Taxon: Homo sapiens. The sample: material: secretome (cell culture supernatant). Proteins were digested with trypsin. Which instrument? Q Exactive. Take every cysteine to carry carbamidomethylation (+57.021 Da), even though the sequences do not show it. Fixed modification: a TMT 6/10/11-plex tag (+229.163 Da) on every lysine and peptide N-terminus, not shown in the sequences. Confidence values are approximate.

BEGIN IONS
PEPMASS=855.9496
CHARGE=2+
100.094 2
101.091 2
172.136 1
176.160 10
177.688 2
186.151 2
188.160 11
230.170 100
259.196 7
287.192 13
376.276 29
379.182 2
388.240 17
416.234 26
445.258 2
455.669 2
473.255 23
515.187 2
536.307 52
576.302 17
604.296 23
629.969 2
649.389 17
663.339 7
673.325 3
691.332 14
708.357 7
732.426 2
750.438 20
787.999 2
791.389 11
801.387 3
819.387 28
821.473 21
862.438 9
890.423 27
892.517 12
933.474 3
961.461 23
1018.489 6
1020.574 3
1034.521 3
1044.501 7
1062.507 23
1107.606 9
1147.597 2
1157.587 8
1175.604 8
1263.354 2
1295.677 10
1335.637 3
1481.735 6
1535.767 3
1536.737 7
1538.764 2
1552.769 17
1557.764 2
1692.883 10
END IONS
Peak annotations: 230.170 (cleaved tag) | 259.196 (a1) | 287.192 (b1) | 376.276 (y1) | 388.240 (a2) | 416.234 (b2) | 445.258 (a3) | 473.255 (b3) | 536.307 (y2) | 576.302 (a4) | 604.296 (b4) | 649.389 (y3) | 673.325 (b5-H2O) | 691.332 (b5) | 732.426 (y4-H2O) | 750.438 (y4) | 791.389 (a6) | 819.387 (b6) | 821.473 (y5) | 890.423 (b7) | 892.517 (y6) | 961.461 (b8) | 1020.574 (y7) | 1044.501 (b9-H2O) | 1062.507 (b9) | 1107.606 (y8) | 1147.597 (a10) | 1157.587 (b10-H2O) | 1175.604 (b10) | 1295.677 (y10) | 1335.637 (b11)
Peptide call: GEGMSQAATICK
Chance of being right: 0.99
Other candidates: none
Modifications: only the fixed ones; Molecular formula: C65[13C]8H125N17[15N]2O23S2; Precursor error: +0.0 ppm; Explained intensity: 82%; Species: Homo sapiens